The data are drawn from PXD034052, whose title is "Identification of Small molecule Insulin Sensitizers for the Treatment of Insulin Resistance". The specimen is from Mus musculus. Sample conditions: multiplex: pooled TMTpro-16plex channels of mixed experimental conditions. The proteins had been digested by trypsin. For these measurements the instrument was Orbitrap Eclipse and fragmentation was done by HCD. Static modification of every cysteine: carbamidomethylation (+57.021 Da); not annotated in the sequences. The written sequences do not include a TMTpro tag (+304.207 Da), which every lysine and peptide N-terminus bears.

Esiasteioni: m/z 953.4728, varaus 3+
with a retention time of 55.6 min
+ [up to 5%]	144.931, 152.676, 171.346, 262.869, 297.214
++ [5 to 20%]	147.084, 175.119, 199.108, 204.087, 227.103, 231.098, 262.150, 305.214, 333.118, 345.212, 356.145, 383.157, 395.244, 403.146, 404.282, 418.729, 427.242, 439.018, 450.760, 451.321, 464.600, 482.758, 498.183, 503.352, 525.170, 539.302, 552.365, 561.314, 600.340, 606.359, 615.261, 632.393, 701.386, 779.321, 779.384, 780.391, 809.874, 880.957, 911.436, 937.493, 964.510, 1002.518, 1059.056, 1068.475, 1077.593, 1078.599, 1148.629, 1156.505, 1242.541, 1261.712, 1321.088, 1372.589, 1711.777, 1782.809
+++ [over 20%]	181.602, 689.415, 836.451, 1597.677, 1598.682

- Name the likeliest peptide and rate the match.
  VVEGM[Oxidation]QLALPEESSSSDSMWLSR
Confidence in the match: high

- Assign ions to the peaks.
  y1 (175.119); y2 (262.150); whole tag (305.214); PEE internal (356.145); b1 (404.282); b2 (503.352); y4 (561.314); b3 (632.393); b4 (689.415); y6 (779.384); b5 (836.451); b6 (964.510); y9 (1068.475); b7 (1077.593); b7 13C (1078.599); b8 (1148.629); y11 (1242.541); b9 (1261.712); y14 (1597.677); y14 13C (1598.682)

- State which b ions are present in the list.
  b1, b2, b3, b4, b5, b6, b7, b8 and b9.

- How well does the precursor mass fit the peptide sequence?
  Calculated m/z: 953.4672; error: +5.8 ppm.

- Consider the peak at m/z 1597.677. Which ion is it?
  The signal at m/z 1597.677 corresponds to y14, namely the last 14 residues (PEESSSSDSMWLSR), charge 1+.

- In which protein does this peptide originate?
  Cohesin subunit SA-2 (Stag2, O35638), residues 1084 to 1106.